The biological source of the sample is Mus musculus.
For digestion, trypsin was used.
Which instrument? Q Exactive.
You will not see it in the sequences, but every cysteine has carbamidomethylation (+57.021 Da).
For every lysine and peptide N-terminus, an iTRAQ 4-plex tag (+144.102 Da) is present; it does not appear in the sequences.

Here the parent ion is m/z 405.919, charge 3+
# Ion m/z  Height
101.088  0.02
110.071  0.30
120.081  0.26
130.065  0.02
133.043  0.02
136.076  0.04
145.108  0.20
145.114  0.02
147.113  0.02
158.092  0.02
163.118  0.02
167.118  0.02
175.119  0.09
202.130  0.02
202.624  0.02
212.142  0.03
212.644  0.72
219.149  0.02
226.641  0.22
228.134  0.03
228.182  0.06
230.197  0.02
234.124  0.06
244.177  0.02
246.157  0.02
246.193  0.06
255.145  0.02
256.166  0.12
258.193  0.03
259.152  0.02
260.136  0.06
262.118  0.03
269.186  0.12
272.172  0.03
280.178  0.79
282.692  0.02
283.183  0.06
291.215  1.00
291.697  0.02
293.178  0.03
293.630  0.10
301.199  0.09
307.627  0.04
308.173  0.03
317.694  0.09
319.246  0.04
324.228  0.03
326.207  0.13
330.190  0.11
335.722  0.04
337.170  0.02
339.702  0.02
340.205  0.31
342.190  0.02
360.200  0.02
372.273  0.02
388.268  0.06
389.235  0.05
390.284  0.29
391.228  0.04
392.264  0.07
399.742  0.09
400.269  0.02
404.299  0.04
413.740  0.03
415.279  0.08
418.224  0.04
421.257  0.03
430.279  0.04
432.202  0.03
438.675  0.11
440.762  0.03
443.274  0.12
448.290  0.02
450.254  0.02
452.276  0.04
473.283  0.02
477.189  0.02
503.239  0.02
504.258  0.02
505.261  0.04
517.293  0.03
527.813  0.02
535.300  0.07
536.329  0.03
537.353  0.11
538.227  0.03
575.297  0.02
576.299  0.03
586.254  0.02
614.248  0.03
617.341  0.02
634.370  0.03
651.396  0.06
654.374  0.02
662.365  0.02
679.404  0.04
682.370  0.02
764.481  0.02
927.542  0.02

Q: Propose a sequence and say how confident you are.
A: {"QVAVHFVK": "85%"}

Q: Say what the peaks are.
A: 110.071 H immonium, 120.081 F immonium, 145.108 intact tag, 291.215 y1, 308.173 AVH internal, 340.205 b5++, 372.273 y2-H2O, 390.284 y2, 413.740 b6++, 415.279 a3, 443.274 b3, 537.353 y3, 679.404 b5

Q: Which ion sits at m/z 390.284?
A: mz=390.284; ion=y2; description=the last 2 residues (VK), charge 1+